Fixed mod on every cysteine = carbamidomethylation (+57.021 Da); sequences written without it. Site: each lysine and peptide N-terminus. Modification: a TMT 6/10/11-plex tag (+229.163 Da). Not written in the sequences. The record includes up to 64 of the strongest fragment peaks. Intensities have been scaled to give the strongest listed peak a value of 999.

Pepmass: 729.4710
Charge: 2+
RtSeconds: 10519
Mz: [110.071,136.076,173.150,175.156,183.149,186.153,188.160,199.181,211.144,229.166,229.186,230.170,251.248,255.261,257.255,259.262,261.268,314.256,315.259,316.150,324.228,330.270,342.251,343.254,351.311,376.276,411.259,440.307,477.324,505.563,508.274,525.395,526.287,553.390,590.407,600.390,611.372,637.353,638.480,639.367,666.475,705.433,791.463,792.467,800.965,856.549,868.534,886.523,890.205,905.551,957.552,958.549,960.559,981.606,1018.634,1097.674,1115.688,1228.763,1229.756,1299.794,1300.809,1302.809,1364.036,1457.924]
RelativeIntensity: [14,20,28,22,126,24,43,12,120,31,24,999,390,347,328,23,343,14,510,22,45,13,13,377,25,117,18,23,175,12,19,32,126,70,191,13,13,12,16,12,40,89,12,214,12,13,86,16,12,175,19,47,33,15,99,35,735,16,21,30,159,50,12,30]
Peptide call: IPLLSDITK
Reliability: 99%
Modifications: only the fixed ones; Chemical formula: C62[13C]8H122N12[15N]2O18; Precursor mass error: +0.3 ppm; Explained intensity: 66%; Taxon: Mytilus galloprovincialis; Precursor neutral mass: 1456.927 Da; Residues the ladder does not order: none
Explained peaks: 183.149 is int. PL-CO; 211.144 is int. PL; 230.170 is cleaved tag; 315.259 is a1+; 316.150 is int. LSD; 324.228 is int. PLL; 343.254 is b1+; 376.276 is y1+; 411.259 is int. PLLS; 440.307 is b2+; 477.324 is y2+; 525.395 is a3+; 526.287 is int. PLLSD; 553.390 is b3+; 590.407 is y3+; 638.480 is a4+; 639.367 is int. PLLSDI; 666.475 is b4+; 705.433 is y4+; 792.467 is y5+; 868.534 is b6+; 905.551 is y6+; 1018.634 is y7+; 1097.674 is y8-H2O+; 1115.688 is y8+

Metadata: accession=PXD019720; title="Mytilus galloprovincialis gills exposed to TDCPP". Species sampled: Mytilus galloprovincialis. Sample conditions: run type: fraction series; material: gills; mixed conditions: control, solvent control (acetone) and TDCPP 10 µg/L at 7 and 28 days; extract: high pH reversed-phase peptide fraction; fraction: fraction 7. Digested with trypsin. Acquisition was done on LTQ Orbitrap Elite.